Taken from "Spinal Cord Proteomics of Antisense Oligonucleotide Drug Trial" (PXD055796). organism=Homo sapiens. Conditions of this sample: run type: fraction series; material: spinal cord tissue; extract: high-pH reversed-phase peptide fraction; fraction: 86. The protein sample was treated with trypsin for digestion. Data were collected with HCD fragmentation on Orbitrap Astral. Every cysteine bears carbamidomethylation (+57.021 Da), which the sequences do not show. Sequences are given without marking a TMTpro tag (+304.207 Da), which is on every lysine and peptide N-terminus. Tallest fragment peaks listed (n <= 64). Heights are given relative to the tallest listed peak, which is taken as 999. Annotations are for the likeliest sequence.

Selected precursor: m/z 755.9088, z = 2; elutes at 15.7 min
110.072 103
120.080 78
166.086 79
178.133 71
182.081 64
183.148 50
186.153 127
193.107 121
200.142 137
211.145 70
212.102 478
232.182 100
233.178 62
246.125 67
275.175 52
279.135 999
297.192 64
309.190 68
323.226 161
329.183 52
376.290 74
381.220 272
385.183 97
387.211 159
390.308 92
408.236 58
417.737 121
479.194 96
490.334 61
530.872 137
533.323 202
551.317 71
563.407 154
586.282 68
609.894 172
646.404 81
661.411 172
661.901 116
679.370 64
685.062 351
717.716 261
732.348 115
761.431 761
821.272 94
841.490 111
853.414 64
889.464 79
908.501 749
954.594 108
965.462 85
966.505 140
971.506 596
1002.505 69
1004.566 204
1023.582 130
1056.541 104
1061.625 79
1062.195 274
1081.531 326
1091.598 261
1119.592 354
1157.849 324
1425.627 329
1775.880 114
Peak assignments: F immonium = 120.080 | y1 = 182.081 | y2 = 279.135 | a1 = 390.308 | b2 = 533.323 | y5-NH3 = 586.282 | b3 = 646.404 | b4 = 761.431 | b5 = 908.501 | a7 = 1091.598 | b7 = 1119.592
Candidate: LDLDFPNLPY, probability 0.99
Modifications: only the fixed ones | Molecular formula: C66[13C]7H108N12[15N]2O20 | Error: -0.6 ppm | From protein: Glutathione S-transferase Mu 3 (GSTM3, P21266) | Species: Homo sapiens | Observed mass: 1509.803 Da